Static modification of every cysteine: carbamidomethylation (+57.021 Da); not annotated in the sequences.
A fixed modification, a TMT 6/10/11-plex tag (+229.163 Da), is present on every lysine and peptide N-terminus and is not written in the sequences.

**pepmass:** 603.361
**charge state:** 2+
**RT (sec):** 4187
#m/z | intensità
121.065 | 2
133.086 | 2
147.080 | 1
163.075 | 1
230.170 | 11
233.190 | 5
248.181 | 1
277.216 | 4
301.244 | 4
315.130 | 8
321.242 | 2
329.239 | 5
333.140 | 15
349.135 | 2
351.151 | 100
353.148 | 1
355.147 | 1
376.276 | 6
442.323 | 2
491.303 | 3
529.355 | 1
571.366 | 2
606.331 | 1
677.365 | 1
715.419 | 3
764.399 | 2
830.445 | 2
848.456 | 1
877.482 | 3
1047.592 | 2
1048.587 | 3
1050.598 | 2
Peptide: VLSADDK
P(correct): 0.99
Close rivals: none
Calculated monoisotopic mass: 1204.7069 Da | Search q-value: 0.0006 | Order taken from the database: none
Explained peaks: 230.17 = tag ion | 301.24 = a1 | 329.24 = b1 | 376.28 = y1 | 442.32 = b2 | 491.30 = y2 | 529.36 = b3 | 606.33 = y3 | 677.37 = y4 | 715.42 = b5 | 764.40 = y5 | 830.45 = b6 | 877.48 = y6

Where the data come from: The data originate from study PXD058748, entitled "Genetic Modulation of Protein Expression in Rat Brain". The sample was taken from Rattus norvegicus. Conditions of this sample: material: whole brain. The peptides result from digestion with trypsin. Acquisition details: instrument Orbitrap Fusion, fragmentation HCD.